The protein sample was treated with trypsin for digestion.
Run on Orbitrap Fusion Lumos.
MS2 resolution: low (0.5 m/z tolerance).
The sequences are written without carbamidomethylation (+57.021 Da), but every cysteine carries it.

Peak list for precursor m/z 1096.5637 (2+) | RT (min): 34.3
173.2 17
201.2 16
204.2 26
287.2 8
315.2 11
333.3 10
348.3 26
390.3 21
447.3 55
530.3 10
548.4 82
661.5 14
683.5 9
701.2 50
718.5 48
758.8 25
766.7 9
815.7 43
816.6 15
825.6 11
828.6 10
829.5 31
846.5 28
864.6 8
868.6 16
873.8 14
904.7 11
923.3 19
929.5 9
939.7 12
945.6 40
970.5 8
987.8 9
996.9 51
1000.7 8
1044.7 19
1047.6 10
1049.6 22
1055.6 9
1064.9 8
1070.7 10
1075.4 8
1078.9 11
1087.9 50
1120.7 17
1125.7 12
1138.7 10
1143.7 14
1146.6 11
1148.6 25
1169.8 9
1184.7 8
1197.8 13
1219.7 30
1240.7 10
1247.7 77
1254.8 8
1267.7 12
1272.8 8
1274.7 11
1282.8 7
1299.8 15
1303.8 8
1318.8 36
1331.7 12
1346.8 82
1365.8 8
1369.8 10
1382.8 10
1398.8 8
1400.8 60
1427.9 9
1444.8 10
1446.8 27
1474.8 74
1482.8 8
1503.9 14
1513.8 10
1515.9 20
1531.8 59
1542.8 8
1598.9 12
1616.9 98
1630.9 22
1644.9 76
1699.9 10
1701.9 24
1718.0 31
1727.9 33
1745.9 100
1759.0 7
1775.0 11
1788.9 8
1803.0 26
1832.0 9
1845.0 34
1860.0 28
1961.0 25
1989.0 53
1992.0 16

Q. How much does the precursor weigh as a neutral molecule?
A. 2191.113 Da, obtained as 2 × (m/z − 1.00728).

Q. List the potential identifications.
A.
1. SIFVDDDTRVVVQGITGGEGK (prob. 99%)

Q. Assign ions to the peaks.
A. {"204.2": "y2+", "333.3": "y3+", "390.3": "y4+", "548.4": "y6+", "661.5": "y7+", "718.5": "y8+", "846.5": "y9+", "945.6": "y10+", "1044.7": "y11+", "1143.7": "y12+", "1299.8": "y13+", "1400.8": "y14+", "701.2": "y14++", "1515.9": "y15+", "758.8": "y15++", "1630.9": "y16+", "1745.9": "y17+", "1845.0": "y18+", "923.3": "y18++", "1992.0": "y19+", "996.9": "y19++", "201.2": "b2+", "348.3": "b3+", "1049.6": "b9+", "1148.6": "b10+", "1247.7": "b11+", "1346.8": "b12+", "1474.8": "b13+", "1531.8": "b14+", "1644.9": "b15+", "1803.0": "b17+", "1860.0": "b18+", "1989.0": "b19+", "315.2": "y3-H2O+", "530.3": "y6-H2O+", "828.6": "y9-H2O+", "829.5": "y9-NH3+", "1125.7": "y12-H2O+", "1282.8": "y13-NH3+", "1382.8": "y14-H2O+", "1513.8": "b14-H2O+", "173.2": "a2+", "1120.7": "a10+", "1219.7": "a11+", "1446.8": "a13+", "1503.9": "a14+", "1775.0": "a17+", "1832.0": "a18+", "1961.0": "a19+", "447.3": "y5+ or b4+", "864.6": "y17-H2O++ or b16-H2O++", "873.8": "y17++ or b16++", "1727.9": "b16-H2O+ or y17-H2O+", "1087.9": "parent-H2O++"}